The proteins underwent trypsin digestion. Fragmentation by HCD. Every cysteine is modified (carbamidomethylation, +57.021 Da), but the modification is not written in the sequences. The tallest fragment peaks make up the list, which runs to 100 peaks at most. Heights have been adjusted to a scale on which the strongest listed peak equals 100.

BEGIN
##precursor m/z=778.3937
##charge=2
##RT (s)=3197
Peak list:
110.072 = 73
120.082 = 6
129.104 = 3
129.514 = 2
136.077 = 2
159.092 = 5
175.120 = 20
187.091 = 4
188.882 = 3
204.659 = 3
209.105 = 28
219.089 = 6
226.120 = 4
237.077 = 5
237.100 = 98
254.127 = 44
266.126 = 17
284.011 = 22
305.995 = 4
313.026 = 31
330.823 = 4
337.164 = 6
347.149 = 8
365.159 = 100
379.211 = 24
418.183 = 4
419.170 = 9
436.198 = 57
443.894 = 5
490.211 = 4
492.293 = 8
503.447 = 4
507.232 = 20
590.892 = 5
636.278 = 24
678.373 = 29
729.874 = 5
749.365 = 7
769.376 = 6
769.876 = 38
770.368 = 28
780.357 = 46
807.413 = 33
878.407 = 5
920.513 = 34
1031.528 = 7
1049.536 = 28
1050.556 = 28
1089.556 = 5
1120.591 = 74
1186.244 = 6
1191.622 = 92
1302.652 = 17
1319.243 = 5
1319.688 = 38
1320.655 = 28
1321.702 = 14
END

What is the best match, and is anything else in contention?
#1 [Acetyl]-GHQAAEIEWLGFR | secure

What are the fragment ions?
175.120 is y1, 379.211 is y3, 492.293 is y4, 678.373 is y5, 807.413 is y6, 920.513 is y7, 1049.536 is y8, 1120.591 is y9, 1191.622 is y10, 1319.688 is y11, 237.100 is b2, 365.159 is b3, 436.198 is b4, 507.232 is b5, 636.278 is b6, 749.365 is b7, 878.407 is b8, 1031.528 is y8-H2O, 1302.652 is y11-NH3, 219.089 is b2-H2O, 347.149 is b3-H2O, 418.183 is b4-H2O, 419.170 is b4-NH3, 490.211 is b5-NH3, 209.105 is a2, 337.164 is a3, 769.376 is precursor-H2O^2, 769.876 is precursor-NH3^2, 266.126 is int. HQ, 110.072 is imm(H), 120.082 is imm(F), 159.092 is imm(W)

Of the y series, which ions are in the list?
y1, y3, y4, y5, y6, y7, y8, y9, y10 and y11.